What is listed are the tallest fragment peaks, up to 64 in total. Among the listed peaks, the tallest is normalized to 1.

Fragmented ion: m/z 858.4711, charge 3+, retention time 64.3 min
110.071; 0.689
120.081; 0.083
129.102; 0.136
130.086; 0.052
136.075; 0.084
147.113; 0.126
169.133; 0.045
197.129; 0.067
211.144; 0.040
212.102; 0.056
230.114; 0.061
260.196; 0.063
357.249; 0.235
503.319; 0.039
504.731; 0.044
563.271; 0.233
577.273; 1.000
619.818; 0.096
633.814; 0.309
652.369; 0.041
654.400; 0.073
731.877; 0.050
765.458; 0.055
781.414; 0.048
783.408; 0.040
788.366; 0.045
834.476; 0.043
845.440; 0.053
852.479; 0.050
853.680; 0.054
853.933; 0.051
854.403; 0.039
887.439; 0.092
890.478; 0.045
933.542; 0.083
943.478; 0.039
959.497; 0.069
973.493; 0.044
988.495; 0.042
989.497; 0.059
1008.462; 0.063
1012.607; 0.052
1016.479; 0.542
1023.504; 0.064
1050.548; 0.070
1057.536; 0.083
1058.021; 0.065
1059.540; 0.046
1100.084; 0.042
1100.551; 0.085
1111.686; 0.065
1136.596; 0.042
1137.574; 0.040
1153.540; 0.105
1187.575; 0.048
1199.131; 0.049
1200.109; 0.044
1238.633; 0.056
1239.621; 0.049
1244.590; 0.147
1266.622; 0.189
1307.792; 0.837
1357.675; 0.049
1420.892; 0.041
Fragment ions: 147.113 y1 +K, 260.196 y2 +L, 357.249 y3 +P, 1012.607 y9, 1307.792 y12 +PVV, 654.400 y12 2+, 1420.892 y13 +I, 788.366 b7, 887.439 b8 +V, 1016.479 b9 +E, 1153.540 b10 +H, 577.273 b10 2+, 1266.622 b11 +I, 633.814 b11 2+, 731.877 b13 2+ +PV, 781.414 b14 2+ +V, 845.440 b15 2+ +Q, 959.497 b17 2+ +ID, 1059.540 b19 2+ +LS, 129.102 y1-H2O, 130.086 y1-NH3, 1050.548 b19-H2O 2+, 1100.084 b20-H2O 2+, 1238.633 a11, 852.479 p-H2O 3+, 169.133 int. PV-CO, 197.129 int. PV, 211.144 int. IP, 652.369 int. PVVQID, 110.071 imm H, 136.075 imm Y
Peptide: RYQDAPGVEHIPVVQIDLSVPLK
Posterior probability: 0.99
Theoretical neutral mass: 2572.4013 Da
Precursor mass error: -3.8 ppm
Share of listed intensity explained: 72%
Bonds covered: 13 of 22
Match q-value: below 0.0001
Protein match: AP-3 complex subunit delta-1 (Ap3d1, O54774)
Taxon: Mus musculus

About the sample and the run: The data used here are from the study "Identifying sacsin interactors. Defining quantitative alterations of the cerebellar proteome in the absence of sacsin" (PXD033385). Species in the dataset: Homo sapiens and Mus musculus. Conditions of this sample: strain: C57BL/6; material: cerebellum; genotype: wild type; extract: whole tissue lysate (8 M urea); method: Orbitrap Exploris 480. The enzyme used for digestion was trypsin. Fragmentation method: HCD.